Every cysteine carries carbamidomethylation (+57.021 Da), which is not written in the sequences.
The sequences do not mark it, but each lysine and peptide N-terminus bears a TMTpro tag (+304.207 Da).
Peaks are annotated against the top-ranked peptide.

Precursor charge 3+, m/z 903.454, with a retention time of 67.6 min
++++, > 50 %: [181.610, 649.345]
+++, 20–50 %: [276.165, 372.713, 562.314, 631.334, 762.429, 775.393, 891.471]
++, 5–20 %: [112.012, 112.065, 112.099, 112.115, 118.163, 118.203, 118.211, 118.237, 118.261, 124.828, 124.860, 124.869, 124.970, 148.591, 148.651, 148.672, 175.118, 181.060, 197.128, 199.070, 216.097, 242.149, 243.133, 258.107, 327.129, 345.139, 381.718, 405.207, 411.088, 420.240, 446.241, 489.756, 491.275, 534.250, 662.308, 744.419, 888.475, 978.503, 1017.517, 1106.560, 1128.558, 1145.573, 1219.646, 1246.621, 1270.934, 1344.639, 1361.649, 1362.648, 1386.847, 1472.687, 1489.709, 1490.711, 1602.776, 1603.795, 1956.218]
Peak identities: 175.118 y1 +R | 276.165 y2 +T | 405.207 y3 +E | 534.250 y4 +E | 662.308 y5 +Q | 775.393 y6 +L | 888.475 y7 +L | 1017.517 y8 +E | 1145.573 y9 +Q | 1246.621 y10 +T | 1361.649 y11 +D | 1489.709 y12 +Q | 420.240 b1 +D | 491.275 b2 +A | 562.314 b3 +A | 649.345 b4 +S | 762.429 b5 +L | 891.471 b6 +E | 978.503 b7 +S | 1106.560 b8 +Q | 1219.646 b9 +L | 1128.558 y9-NH3 | 1472.687 y12-NH3 | 631.334 b4-H2O | 744.419 b5-H2O | 216.097 int. SQ | 242.149 int. QL | 243.133 int. LE | 258.107 int. QE | 327.129 int. ESQ-H2O | 345.139 int. ESQ | 1362.648 y11+i | 1490.711 y12+i
Match: DAASLESQLQDTQELLQEETR
Estimated probability: 0.99
Modified residues: only the fixed ones; Molecular formula: C106[13C]7H187N29[15N]2O45; Monoisotopic mass: 2707.3473 Da; Intensity explained: 64%; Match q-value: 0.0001; From protein: Myosin-10 (MYH10, P35580); Location: 1309-1329; Precursor neutral mass: 2707.340 Da; Order not fixed by the main ion series: none

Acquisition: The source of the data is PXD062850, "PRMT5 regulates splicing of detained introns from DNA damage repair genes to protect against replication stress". The sample was taken from Homo sapiens. The sample: material: Merkel cell carcinoma cells. Peptides were produced with trypsin as the protease. Data were collected with HCD fragmentation on Orbitrap Eclipse.